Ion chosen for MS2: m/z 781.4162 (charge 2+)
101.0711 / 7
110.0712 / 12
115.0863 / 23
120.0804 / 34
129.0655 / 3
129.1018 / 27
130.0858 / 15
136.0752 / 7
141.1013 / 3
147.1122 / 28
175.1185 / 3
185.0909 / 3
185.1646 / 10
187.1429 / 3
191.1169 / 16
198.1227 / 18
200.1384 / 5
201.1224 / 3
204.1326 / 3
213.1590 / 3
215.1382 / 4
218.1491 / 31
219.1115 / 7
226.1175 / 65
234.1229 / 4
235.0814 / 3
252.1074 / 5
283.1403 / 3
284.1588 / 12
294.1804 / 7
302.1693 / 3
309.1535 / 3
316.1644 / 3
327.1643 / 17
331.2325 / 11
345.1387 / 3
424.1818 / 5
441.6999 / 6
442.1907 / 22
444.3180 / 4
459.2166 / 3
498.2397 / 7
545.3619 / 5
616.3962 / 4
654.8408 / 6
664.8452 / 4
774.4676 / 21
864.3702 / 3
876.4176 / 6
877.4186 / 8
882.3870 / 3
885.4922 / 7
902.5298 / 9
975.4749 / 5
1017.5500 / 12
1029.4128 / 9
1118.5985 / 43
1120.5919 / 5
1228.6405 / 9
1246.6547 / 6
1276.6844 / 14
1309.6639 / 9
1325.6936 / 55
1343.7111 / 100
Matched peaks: 147.11 [y1]; 218.15 [y2]; 331.23 [y3]; 444.32 [y4]; 545.36 [y5]; 616.40 [y6]; 774.47 [y8]; 902.53 [y9]; 1017.55 [y10]; 1118.60 [y11]; 1246.65 [y12]; 1343.71 [y13]; 219.11 [b2]; 316.16 [b3]; 129.10 [y1-H2O]; 130.09 [y1-NH3]; 200.14 [y2-H2O]; 201.12 [y2-NH3]; 885.49 [y9-NH3]; 1228.64 [y12-H2O]; 1325.69 [y13-H2O]; 191.12 [a2]; 187.14 [int. TL-CO]; 198.12 [int. PQ-CO]; 215.14 [int. TL]; 226.12 [int. PQ]; 309.15 [int. PQT-H2O]; 327.16 [int. PQT]; 345.14 [int. QTD]; 442.19 [int. PQTD]; 101.07 [Imm-Q]; 120.08 [Imm-F]
Interpretation: FAPQTDQGTATLLAK (0.99)
Theoretical neutral mass: 1560.8148 Da | Mass error: +2.0 ppm | Explained intensity: 75% | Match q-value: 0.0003 | Neutral mass: 1560.818 Da | Residues the ladder does not order: F1-A2, G8-T9

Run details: The protease used was trypsin. Analysis was carried out on Q Exactive. Note that fragments of known charge are reported as if singly charged.